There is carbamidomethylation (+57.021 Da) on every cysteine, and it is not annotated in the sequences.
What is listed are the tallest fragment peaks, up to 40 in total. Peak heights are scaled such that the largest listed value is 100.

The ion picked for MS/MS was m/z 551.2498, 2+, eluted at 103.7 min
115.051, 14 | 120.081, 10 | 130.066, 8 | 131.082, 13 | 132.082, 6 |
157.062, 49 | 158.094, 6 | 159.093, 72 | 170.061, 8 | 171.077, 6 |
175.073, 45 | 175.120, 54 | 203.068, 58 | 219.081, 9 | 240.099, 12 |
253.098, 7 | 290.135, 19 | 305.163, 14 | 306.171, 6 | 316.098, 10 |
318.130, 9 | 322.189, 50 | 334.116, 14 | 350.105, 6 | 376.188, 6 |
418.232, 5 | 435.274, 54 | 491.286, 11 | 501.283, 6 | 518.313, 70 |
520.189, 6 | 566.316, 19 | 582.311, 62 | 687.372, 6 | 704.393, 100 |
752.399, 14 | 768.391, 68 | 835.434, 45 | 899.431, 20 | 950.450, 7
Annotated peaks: y1+ (175.120), y2+ (322.189), y3+ (435.274), y4+ (582.311), y5+ (768.391), y6+ (899.431), b2+ (203.068), b4+ (520.189), y1-NH3+ (158.094), y2-NH3+ (305.163), y4-CH4SO+ (518.313), y5-CH4SO+ (704.393), y5-NH3++ (376.188), y6-CH4SO+ (835.434), b3-H2O+ (316.098), a2+ (175.073), int. MW-CO (290.135), int. MW (318.130), F immonium (120.081), W immonium (159.093)
Leading candidate: SDMWM[Oxidation]IFR
Certainty: highly likely, 90%
Alternatives: SDM[Oxidation]WMIFR, less likely, 10%
The doubt is over which residue is modified.
Modified residues: oxidation on M5
Elemental formula: C49H72N12O13S2
Calculated mass: 1100.4783 Da
Error: +6.1 ppm
Bond coverage: 6 of 7
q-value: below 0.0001
Neutral mass: 1100.485 Da
Stretches of unproven order: S1-D2

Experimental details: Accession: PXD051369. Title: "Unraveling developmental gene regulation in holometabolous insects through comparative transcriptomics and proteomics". The analysed material came from Bombyx mori. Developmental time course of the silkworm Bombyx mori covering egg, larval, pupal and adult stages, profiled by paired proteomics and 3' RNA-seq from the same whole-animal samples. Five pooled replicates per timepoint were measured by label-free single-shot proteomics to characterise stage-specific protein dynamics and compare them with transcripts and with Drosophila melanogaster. Conditions of this sample: material: whole animal; time: egg, freshly laid (white); stage: egg. Digest: trypsin. Fragment spectra were generated by HCD and measured on Orbitrap Exploris 480.